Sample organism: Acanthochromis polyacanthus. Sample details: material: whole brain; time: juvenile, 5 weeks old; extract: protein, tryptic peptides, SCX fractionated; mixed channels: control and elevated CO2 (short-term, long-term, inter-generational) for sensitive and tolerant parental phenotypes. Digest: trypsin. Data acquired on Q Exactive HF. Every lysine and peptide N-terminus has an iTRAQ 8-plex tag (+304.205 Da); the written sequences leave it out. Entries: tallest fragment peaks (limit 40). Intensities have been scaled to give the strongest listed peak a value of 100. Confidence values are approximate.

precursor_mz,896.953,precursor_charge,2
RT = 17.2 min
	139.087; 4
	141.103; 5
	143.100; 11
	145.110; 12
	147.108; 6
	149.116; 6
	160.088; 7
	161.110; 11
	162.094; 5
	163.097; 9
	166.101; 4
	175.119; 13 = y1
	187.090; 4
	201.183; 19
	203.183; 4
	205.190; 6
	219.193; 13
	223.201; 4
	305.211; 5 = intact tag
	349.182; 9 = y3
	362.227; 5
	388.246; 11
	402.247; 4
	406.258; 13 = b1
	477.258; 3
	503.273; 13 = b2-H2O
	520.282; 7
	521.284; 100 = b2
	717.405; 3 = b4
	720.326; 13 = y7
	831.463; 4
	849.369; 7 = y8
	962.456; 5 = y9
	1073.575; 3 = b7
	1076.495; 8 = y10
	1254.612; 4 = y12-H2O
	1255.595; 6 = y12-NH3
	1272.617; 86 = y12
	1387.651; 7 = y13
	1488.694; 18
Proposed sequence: TDPVNIEGNAESSR, 99%
Modifications: only the fixed ones; Formula: C66[13C]7H121N22[15N]O29; Theoretical neutral mass: 1791.8906 Da; Share of listed intensity explained: 62%; Bonds covered: 8 of 13; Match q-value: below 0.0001; Precursor neutral mass: 1791.891 Da; Order not fixed by the main ion series: P3-V4, G8-E11